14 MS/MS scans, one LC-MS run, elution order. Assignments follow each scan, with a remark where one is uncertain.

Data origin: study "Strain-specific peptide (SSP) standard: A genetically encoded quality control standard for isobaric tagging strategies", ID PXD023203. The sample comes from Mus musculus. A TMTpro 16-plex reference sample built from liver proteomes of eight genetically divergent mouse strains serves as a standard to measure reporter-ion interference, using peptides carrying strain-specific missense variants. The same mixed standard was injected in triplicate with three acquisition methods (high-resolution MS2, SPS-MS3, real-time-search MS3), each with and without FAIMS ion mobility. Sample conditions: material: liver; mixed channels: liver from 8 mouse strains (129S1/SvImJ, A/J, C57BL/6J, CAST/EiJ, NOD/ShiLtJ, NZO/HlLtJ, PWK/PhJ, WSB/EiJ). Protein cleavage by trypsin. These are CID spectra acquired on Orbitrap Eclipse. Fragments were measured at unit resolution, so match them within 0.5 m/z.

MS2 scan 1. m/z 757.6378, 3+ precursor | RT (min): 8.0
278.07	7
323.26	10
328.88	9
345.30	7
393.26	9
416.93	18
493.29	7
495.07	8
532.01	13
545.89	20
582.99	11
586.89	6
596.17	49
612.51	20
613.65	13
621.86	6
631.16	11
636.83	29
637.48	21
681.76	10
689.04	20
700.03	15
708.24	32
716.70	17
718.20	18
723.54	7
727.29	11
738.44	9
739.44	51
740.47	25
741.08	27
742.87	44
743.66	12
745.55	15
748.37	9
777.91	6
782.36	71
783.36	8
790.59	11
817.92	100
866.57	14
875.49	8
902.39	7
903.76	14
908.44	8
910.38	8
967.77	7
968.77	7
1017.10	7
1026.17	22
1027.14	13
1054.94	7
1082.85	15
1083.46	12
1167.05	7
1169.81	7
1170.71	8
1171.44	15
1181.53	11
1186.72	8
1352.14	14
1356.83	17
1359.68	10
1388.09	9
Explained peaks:
708.24  y7
910.38  y9
1181.53  y11
681.76  b9^2
782.36  b11^2
817.92  b12^2
875.49  b13^2
903.76  b14^2
1026.17  b16^2
1083.46  b17^2
866.57  b13-H2O^2
1017.10  b16-H2O^2
Assignment: [+304.2071]-EPEEGEDDRDSAN[+0.9840]GEDDS
ID confidence: good, 90%
Other possibilities: none close
Calculated mass: 2269.8903 Da | Intensity explained: 29% | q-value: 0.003 | Neutral mass: 2269.892 Da

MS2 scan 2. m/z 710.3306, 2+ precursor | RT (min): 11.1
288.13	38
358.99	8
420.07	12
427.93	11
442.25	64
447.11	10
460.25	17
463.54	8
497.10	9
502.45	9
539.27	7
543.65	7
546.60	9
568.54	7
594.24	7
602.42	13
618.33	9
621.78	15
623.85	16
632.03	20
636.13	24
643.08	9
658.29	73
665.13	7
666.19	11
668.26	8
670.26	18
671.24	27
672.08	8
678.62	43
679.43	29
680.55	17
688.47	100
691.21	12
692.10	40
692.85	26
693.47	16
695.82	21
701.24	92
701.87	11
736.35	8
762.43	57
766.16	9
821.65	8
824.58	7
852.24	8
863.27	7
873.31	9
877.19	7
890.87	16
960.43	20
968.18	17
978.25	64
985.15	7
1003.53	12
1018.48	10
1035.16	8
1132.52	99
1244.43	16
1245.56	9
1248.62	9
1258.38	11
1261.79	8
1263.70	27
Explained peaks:
288.13  y2
762.43  y6
877.19  y7
978.25  y8
442.25  b1
658.29  b3
1003.53  b6
1132.52  b7
960.43  y8-H2O
701.24  prec-H2O^2
Assignment: [+304.2071]-DTDSEEEIR with a sodium ion in place of a proton (+21.982 Da); the site is not settled
ID confidence: good, 90%
Other possibilities: none close
Neutral mass: 1418.647 Da

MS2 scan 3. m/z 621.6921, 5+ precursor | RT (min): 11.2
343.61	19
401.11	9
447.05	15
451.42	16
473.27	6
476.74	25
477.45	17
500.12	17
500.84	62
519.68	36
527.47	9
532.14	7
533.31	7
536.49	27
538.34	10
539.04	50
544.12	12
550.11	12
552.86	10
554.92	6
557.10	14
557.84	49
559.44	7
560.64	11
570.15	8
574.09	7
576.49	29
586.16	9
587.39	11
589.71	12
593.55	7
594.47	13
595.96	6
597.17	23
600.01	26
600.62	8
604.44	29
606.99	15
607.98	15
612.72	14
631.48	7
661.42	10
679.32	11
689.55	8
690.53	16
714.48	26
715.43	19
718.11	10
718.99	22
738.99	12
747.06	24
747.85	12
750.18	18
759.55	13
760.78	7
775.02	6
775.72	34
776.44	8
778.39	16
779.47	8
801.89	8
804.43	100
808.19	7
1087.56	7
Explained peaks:
451.42  y1
661.42  y8^2
747.06  y11^2
775.72  y12^2
606.99  b12^2
714.48  b15^2
750.18  b16^2
778.39  b17^2
Assignment: [+304.2071]-AGDQHGGGGGGGSGAAGGGGGENYDDPHK[+304.2071]
ID confidence: good, 90%
Other possibilities: none close
Calculated mass: 3103.4225 Da | Intensity explained: 15% | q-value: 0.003 | Neutral mass: 3103.424 Da

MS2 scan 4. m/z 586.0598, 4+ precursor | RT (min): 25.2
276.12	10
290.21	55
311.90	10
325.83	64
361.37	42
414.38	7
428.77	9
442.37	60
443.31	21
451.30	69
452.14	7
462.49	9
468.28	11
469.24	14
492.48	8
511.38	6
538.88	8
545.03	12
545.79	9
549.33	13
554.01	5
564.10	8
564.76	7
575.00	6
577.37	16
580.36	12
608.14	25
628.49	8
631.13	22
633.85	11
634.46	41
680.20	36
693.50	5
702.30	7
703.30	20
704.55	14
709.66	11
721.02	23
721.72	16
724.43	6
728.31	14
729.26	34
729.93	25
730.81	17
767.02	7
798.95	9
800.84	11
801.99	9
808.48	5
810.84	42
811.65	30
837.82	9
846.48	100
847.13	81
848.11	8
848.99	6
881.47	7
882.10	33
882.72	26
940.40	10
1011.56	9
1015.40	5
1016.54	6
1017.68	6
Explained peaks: no assignments
Assignment: unassigned
Neutral mass: 2340.210 Da

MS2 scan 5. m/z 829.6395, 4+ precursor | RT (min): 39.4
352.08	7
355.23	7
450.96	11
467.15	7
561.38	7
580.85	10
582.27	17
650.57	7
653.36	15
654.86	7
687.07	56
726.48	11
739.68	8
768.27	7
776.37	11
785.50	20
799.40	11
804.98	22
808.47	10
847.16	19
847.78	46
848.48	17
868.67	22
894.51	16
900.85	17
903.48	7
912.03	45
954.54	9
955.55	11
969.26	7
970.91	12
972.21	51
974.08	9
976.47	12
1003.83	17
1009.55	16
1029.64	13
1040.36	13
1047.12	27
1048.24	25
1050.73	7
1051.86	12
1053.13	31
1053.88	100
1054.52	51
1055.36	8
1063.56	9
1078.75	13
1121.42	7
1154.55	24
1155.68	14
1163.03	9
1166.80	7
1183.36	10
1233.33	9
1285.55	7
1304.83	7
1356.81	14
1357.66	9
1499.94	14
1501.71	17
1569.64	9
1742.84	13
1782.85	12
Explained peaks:
582.27  y2
1356.81  y8
972.21  y13^2
1029.64  y14^2
847.16  y18^3
776.37  b5
580.85  b8^2
739.68  b17^3
912.03  b21^3
955.55  b22^3
970.91  b15-H2O^2
976.47  a7
687.07  b10^2 or y14^3
1357.66  y8+i
Assignment: [+304.2071]-SASPEPMRPDGREEDEEEEEEMK[+304.2071] with an M+1 precursor
ID confidence: firm, 99%
Other possibilities: none close
Calculated mass: 3313.5212 Da | Intensity explained: 27% | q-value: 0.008 | Neutral mass: 3314.529 Da (M+1 peak)

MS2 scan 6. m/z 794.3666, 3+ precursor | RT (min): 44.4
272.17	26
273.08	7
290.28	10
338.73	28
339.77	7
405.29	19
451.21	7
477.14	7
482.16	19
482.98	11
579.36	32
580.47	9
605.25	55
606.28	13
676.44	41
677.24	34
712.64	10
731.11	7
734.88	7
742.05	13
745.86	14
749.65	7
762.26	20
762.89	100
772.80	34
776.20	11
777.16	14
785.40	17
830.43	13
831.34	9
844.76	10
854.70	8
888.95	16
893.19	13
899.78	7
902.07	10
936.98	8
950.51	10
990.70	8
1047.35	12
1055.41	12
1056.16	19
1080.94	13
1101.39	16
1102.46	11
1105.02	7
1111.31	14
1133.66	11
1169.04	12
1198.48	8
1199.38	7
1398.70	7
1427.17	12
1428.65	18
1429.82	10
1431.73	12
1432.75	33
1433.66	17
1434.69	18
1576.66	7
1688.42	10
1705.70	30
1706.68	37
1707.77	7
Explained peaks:
272.17  y2
482.16  y4
579.36  y5
290.28  y5^2
676.44  y6
338.73  y6^2
776.20  y14^2
888.95  y17^2
477.14  b2
605.25  b3
830.43  b6
731.11  b12^2
1576.66  b13
1705.70  b14
902.07  b15^2
950.51  b16^2
1055.41  b18^2
580.47  y5+i
606.28  b3+i
831.34  b6+i
1706.68  b14+i
Assignment: [+304.2071]-GDQPGAS[+27.9949]GDNDDDEPPPLPR
ID confidence: speculative, 35%
Other possibilities: none close
Neutral mass: 2380.078 Da

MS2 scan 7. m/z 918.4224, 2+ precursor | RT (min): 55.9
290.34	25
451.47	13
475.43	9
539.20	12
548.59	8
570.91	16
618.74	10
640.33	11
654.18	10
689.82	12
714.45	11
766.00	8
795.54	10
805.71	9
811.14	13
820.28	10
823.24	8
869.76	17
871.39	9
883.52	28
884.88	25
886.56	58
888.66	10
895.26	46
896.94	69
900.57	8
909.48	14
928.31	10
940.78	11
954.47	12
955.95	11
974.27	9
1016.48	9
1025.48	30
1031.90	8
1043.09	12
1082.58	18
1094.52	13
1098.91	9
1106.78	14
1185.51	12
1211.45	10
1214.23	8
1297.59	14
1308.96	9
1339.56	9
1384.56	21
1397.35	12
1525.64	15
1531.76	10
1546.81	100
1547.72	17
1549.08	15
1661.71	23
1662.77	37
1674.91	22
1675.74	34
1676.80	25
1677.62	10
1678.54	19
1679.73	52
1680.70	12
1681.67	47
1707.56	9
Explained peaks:
290.34  y2
811.14  y7
1082.58  y10
1297.59  y12
1384.56  y13
539.20  b2
883.52  b5
954.47  b6
1025.48  b7
1546.81  b12
1661.71  b13
1094.52  b8-H2O
909.48  prec-H2O^2
1547.72  b12+i
Assignment: [+304.2071]-FSSQEAASS[+27.9949]FGDDR
ID confidence: tentative, 55%
Other possibilities: [+304.2071]-FSSQEAAS[+27.9949]SFGDDR (speculative, 30%)
Neutral mass: 1834.830 Da

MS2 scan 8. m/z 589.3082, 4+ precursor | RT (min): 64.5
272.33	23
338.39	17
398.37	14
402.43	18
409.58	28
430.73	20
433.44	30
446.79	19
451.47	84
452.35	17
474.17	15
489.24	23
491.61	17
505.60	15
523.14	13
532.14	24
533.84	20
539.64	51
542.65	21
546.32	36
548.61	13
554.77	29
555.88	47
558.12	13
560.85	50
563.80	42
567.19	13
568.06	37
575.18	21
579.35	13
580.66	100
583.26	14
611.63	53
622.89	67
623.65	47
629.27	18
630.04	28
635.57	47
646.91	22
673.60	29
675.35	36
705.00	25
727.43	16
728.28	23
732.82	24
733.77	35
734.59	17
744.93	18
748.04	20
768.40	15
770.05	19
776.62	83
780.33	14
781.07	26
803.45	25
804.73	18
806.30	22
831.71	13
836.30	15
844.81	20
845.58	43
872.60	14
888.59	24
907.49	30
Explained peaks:
451.47  y1
579.35  y2
611.63  y8^2
646.91  y9^2
748.04  y11^2
776.62  y12^2
546.32  b3
675.35  b4
803.45  b5
567.19  b9^2
733.77  b12^2
844.81  b14^2
888.59  b15^2 or y5
452.35  y1+i
Assignment: [+304.2071]-AGLEQGSDAGYLAESQK[+304.2071], carrying a sodium ion in place of a proton (+21.982 Da) at an undetermined site
ID confidence: good, 90%
Other possibilities: none close
Neutral mass: 2353.204 Da

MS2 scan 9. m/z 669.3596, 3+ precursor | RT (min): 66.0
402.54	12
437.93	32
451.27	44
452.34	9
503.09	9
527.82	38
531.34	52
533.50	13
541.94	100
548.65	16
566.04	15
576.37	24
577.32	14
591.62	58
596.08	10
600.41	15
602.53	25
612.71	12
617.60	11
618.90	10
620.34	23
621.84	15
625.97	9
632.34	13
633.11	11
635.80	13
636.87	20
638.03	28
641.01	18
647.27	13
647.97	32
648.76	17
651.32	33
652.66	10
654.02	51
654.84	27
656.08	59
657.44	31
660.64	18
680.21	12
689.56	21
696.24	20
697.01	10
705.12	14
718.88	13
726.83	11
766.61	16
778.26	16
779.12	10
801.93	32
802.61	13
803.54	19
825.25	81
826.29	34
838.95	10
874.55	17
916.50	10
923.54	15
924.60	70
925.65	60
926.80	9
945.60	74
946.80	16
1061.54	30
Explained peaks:
696.24  y6
825.25  y7
924.60  y8
1061.54  y9
531.34  y9^2
602.53  y11^2
766.61  y14^2
576.37  b3
689.56  b4
803.54  b5
874.55  b6
945.60  b7
541.94  b8^2
591.62  b9^2
656.08  b10^2
916.50  b15^2
826.29  y7+i
Assignment: [+304.2071]-GITINAAHVEYS[+27.9949]TAAR
ID confidence: tentative, 50%
Other possibilities: [+304.2071]-GITINAAHVEYST[+27.9949]AAR (tentative, 40%)
Neutral mass: 2005.057 Da

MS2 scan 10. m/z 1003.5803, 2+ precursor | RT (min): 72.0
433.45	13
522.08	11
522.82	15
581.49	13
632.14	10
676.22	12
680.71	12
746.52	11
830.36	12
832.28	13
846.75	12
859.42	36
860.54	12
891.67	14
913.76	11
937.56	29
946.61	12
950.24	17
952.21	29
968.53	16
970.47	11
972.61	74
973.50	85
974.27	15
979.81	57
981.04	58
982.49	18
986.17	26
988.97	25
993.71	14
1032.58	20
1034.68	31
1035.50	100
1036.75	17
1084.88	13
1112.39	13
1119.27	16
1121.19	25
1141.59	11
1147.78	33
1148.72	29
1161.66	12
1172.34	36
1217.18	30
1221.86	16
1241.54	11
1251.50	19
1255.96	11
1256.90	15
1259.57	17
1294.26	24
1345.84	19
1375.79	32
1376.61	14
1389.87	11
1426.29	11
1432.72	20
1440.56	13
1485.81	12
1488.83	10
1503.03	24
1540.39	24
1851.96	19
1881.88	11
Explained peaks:
937.56  y7
1034.68  y8
1147.78  y9
1503.03  y12
746.52  b5
859.42  b6
972.61  b7
433.45  b2 or y1-H2O
860.54  b6+i
1148.72  y9+i
Assignment: [+304.2071]-GAAQNIIPAS[+27.9949]TGAAK[+304.2071]
ID confidence: fair, 75%
Other possibilities: [+304.2071]-GAAQNIIPAST[+27.9949]GAAK[+304.2071] (speculative, 10%)
Neutral mass: 2005.146 Da

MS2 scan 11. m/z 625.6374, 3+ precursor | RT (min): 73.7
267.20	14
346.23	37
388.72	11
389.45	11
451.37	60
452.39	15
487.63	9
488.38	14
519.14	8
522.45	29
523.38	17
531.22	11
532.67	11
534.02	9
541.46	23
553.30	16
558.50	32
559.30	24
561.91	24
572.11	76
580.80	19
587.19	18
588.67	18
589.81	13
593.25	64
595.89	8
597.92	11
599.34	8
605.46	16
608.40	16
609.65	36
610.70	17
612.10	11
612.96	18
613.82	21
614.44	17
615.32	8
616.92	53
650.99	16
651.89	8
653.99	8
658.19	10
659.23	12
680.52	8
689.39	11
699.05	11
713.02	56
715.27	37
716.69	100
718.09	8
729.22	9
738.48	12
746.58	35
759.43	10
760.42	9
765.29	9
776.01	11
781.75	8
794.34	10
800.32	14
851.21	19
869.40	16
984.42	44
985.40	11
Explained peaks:
346.23  y3
658.19  y5
715.27  y6
451.37  y8^2
580.80  b9^2
609.65  b10^2
851.21  b14^2
572.11  b9-H2O^2
650.99  b11-H3PO4^2
716.69  b12-H3PO4^2
593.25  prec-H3PO4^3
Assignment: [+304.2071]-GILAADESVGT[+79.9663]MGNR
ID confidence: firm, 98%
Other possibilities: none close
Calculated mass: 1873.8930 Da | Intensity explained: 36% | Neutral mass: 1873.890 Da

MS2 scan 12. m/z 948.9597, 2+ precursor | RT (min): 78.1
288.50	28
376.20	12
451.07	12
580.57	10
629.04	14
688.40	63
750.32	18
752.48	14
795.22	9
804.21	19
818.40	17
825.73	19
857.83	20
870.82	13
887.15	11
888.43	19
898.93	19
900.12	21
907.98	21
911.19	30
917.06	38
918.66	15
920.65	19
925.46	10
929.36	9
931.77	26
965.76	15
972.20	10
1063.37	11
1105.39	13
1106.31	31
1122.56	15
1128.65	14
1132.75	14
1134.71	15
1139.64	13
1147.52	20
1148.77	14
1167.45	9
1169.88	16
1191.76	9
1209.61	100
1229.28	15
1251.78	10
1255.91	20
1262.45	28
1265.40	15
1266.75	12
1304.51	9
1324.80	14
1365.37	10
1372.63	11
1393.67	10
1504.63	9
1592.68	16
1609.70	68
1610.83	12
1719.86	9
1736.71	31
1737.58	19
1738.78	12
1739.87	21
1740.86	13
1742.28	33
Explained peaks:
688.40  y6
917.06  y8
1147.52  y10
1262.45  y11
1393.67  y12
376.20  b1
750.32  b4
1209.61  b8
1266.75  b9
1609.70  b12
1504.63  y13-NH3
1592.68  b12-NH3
1610.83  b12+i
Assignment: [+304.2071]-AQMDMVNDGVEDLR
ID confidence: firm, 99%
Other possibilities: none close
Calculated mass: 1895.9042 Da | Intensity explained: 33% | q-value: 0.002 | Neutral mass: 1895.905 Da

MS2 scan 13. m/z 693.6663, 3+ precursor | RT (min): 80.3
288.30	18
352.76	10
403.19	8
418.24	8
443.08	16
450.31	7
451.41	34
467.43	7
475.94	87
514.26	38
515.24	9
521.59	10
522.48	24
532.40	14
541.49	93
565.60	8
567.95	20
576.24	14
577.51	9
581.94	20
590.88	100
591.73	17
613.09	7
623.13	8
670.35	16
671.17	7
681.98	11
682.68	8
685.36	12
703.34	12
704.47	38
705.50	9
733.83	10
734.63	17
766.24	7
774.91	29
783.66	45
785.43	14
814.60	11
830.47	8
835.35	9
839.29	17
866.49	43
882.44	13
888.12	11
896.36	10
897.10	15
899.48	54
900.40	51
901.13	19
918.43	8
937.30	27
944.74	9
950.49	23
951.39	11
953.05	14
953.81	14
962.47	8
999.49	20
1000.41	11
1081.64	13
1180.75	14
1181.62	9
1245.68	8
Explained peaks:
288.30  y2
403.19  y3
514.26  y4
670.35  y6
785.43  y7
899.48  y8
450.31  y8^2
565.60  y10^2
623.13  y11^2
576.24  b3
704.47  b4
835.35  b5
950.49  b6
475.94  b6^2
1081.64  b7
541.49  b7^2
1180.75  b8
590.88  b8^2
733.83  b11^2
783.66  b12^2
896.36  b14^2
953.05  b15^2
882.44  y8-NH3
814.60  y15-H2O^2
581.94  b8-H2O^2
515.24  y4+i
671.17  y6+i
951.39  b6+i
1181.62  b8+i
Assignment: [+304.2071]-EAAQMDMVNDGVE[-18.0106]DLR
ID confidence: fair, 75%
Other possibilities: [+304.2071]-EAAQMDMVNDGVED[-18.0106]LR (speculative, 10%)
Neutral mass: 2077.977 Da

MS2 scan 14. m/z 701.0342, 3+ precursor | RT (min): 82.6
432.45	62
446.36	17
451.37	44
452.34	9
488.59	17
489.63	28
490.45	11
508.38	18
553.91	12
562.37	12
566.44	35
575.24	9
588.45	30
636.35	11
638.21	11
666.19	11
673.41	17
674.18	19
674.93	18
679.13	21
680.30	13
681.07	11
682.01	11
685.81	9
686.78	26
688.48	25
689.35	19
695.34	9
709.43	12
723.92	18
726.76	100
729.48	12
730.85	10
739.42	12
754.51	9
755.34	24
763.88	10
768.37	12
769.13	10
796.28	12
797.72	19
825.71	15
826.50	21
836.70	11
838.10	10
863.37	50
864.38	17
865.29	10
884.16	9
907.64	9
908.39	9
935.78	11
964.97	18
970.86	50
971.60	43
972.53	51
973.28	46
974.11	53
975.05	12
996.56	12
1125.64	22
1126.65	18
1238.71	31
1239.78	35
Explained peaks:
451.37  y1
566.44  y2
863.37  y4
432.45  y4^2
709.43  b4
996.56  b7
1125.64  b8
1238.71  b9
768.37  b11^2
695.34  prec-H2O^3
452.34  y1+i
864.38  y4+i
1126.65  b8+i
Assignment: [+304.2071]-GT[+27.9949]FASLSELHC[+57.0215]DK[+304.2071]
ID confidence: fair, 65%
Other possibilities: [+304.2071]-GTFAS[+27.9949]LSELHC[+57.0215]DK[+304.2071] (speculative, 15%); [+304.2071]-GTFASLS[+27.9949]ELHC[+57.0215]DK[+304.2071] (speculative, 5%)
Neutral mass: 2100.081 Da